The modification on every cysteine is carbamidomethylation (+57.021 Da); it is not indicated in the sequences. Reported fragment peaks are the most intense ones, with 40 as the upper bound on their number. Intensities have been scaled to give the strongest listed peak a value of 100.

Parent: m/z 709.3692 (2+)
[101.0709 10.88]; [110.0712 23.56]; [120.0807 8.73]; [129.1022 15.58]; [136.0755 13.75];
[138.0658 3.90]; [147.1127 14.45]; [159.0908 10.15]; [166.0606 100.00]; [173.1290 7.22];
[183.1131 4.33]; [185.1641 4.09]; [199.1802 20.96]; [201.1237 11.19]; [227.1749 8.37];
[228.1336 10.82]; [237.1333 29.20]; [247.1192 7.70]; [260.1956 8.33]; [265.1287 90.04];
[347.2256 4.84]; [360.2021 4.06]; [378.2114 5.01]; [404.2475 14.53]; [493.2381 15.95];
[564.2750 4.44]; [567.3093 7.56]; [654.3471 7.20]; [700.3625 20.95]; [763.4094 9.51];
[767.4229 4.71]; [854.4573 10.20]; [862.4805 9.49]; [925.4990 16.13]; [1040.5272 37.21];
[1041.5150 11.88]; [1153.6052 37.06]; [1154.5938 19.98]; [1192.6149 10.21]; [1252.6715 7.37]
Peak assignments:
  147.1127 y1
  260.1956 y2
  347.2256 y3
  404.2475 y4
  567.3093 y5
  654.3471 y6
  767.4229 y7
  854.4573 y8
  925.4990 y9
  1040.5272 y10
  1153.6052 y11
  1252.6715 y12
  166.0606 b1
  265.1287 b2
  378.2114 b3
  493.2381 b4
  564.2750 b5
  129.1022 y1-H2O
  247.1192 b2-H2O
  360.2021 b3-H2O
  138.0658 a1
  237.1333 a2
  700.3625 p-H2O^2
  173.1290 int(SL-CO)
  183.1131 int(SL-H2O)
  201.1237 int(SL)
  110.0712 imm. H
  136.0755 imm. Y
Interpretation: (fo)-HVIDASLSYGSIK (very likely)
PTMs: formylation on the N-terminus
Formula: C63H100N16O21
Theoretical neutral mass: 1416.7249 Da
Mass error: -0.7 ppm
Share of listed intensity explained: 80%
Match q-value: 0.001
Precursor neutral mass: 1416.724 Da
Residues whose order the peaks leave open: none

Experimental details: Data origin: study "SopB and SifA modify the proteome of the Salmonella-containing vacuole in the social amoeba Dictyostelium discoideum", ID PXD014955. Species in the dataset: Dictyostelium discoideum and Salmonella enterica subsp. enterica serovar Typhimurium str. 14028S. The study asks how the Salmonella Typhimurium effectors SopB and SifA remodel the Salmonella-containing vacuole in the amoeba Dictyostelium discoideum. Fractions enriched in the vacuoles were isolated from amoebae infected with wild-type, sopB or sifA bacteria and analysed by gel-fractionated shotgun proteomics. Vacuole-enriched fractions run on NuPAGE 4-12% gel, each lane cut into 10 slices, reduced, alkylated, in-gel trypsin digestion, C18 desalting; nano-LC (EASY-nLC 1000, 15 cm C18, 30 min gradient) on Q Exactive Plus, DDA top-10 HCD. The sample: fraction: gel slice 2. Digestion: trypsin. For these spectra the fragmentation method was HCD.